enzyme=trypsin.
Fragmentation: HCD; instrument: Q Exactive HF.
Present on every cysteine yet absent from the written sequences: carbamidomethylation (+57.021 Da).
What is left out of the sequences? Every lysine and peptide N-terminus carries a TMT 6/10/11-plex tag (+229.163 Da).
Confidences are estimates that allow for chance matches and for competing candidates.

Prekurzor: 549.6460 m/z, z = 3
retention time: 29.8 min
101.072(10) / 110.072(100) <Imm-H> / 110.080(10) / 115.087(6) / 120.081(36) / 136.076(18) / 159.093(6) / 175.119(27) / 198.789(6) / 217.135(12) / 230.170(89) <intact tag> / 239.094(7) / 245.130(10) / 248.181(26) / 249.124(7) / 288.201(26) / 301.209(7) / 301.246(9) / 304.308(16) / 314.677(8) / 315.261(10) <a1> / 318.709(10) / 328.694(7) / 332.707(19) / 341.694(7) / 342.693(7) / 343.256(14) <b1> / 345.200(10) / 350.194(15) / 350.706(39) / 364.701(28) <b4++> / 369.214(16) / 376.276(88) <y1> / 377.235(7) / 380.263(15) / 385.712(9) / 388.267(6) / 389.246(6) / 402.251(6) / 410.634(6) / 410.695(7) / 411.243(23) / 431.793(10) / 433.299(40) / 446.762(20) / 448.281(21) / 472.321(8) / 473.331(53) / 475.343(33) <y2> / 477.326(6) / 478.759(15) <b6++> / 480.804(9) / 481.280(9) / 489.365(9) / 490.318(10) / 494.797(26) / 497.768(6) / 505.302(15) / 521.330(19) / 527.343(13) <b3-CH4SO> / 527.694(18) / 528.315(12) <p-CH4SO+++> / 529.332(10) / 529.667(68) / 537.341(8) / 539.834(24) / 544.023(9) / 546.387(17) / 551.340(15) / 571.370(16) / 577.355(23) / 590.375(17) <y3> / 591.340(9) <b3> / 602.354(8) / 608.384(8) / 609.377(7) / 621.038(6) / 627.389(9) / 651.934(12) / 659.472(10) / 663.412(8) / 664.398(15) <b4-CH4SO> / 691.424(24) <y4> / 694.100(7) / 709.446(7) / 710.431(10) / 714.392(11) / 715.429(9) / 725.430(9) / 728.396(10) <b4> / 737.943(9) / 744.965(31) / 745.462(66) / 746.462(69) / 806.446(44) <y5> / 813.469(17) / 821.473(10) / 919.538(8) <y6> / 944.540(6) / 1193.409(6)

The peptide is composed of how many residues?
The peptide is 10 residues long.

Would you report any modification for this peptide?
Reportable modification: yes; oxidation on M2.

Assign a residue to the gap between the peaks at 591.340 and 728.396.
That is a gap of 137.056, so it matches histidine (H) (residue mass 137.059).

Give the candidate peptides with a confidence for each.
LM(+15.99)THLDTDVK
Match probability: 0.99
Not ruled out: none